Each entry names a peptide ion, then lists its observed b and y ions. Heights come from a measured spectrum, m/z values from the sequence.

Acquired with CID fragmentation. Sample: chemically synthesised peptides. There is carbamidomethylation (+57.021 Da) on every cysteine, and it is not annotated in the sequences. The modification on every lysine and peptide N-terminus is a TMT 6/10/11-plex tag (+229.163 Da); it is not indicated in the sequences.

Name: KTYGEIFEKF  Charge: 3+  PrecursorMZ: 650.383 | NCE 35
294.218	33	b1++
344.742	98	b2++
400.231	11	y4++
426.273	130	b3++
454.784	119	b4++
519.305	999	b5++
521.295	22	y6++
523.344	348	y2
575.847	684	b6++
587.428	54	b1
631.337	22	y8++
652.387	11	y3
688.476	22	b2
713.903	521	b8++
799.455	489	y4
851.539	54	b3
892.532	22	b9++
908.561	22	b4
912.539	185	y5
1037.603	98	b5
1041.582	43	y6
1098.603	109	y7
1150.687	43	b6
1261.667	22	y8
1297.756	22	b7
1362.714	33	y9
1426.798	33	b8

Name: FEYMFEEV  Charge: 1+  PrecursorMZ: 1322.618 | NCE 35
377.239	30	b1
506.281	200	b2
669.345	330	b3
800.385	490	b4
946.386	20	y7
947.453	460	b5
1076.496	819	b6
1205.539	999	b7

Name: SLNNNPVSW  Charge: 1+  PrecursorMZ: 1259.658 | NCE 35
430.286	50	b2
488.250	20	y4
544.329	100	b3
658.372	220	b4
772.415	999	b5
830.379	40	y7
869.468	250	b6
943.463	20	y8
968.536	679	b7
1055.568	759	b8

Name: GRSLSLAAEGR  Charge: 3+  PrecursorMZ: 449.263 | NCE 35
175.119	30	y1
222.150	40	b2++
232.140	320	y2
252.132	40	y5++
265.666	30	b3++
322.208	10	b4++
352.190	20	y7++
361.183	20	y3
365.724	40	b5++
408.732	50	y8++
422.266	40	b6++
432.220	90	y4
457.785	130	b7++
493.303	160	b8++
503.257	140	y5
557.825	999	b9++
586.335	120	b10++
616.341	60	y6
703.373	30	y7
816.457	20	y8
903.489	10	y9

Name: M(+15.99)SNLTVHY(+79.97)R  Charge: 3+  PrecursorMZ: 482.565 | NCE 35
175.119	170	y1
209.578	30	y2++
278.107	579	y3++
327.642	340	y4++
377.206	140	b1
378.165	350	y5++
418.149	460	y2
434.707	240	y6++
464.238	699	b2
491.729	60	y7++
514.773	200	b7++
555.208	999	y3
578.281	430	b3
636.288	260	b8++
654.276	709	y4
691.365	290	b4
755.324	360	y5
792.412	170	b5
868.408	20	y6
891.481	150	b6

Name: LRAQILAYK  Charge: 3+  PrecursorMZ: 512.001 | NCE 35
188.642	20	y1++
250.181	90	b2++
270.173	40	y2++
285.700	40	b3++
343.254	70	b1
349.729	310	b4++
362.234	20	y4++
376.276	599	y1
406.271	360	b5++
462.813	440	b6++
482.805	90	y6++
498.332	480	b7++
499.355	909	b2
539.339	869	y2
570.393	60	b3
579.863	280	b8++
596.374	90	y8++
610.376	999	y3
698.451	50	b4
723.460	350	y4
811.535	110	b5
836.544	60	y5
924.619	40	b6
964.603	20	y6
995.656	60	b7
1158.720	30	b8

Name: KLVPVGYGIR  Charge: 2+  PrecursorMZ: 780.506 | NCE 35
288.203	10	y2
345.224	30	y3
498.355	140	b5++
508.288	50	y4
526.865	290	b6++
565.309	120	y5
587.428	789	b1
608.397	230	b7++
636.908	929	b8++
664.378	30	y6
693.450	340	b9++
700.512	679	b2
761.430	999	y7
799.581	929	b3
860.499	320	y8
896.633	20	b4
973.583	739	y9
995.702	190	b5
1052.723	110	b6
1215.786	120	b7
1272.808	130	b8
1385.892	300	b9

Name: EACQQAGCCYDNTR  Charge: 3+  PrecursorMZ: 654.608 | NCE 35
276.167	171	y2
359.213	341	b1
390.210	219	y3
414.669	463	y6++
430.250	268	b2
494.684	439	y7++
505.237	536	y4
523.195	829	y8++
558.714	682	y9++
590.281	756	b3
622.743	707	y10++
668.300	512	y5
686.772	98	y11++
718.339	463	b4
828.331	682	y6
846.398	536	b5
917.435	658	b6
974.456	268	b7
988.361	341	y7
1045.383	999	y8
1116.420	414	y9
1134.487	171	b8
1244.478	49	y10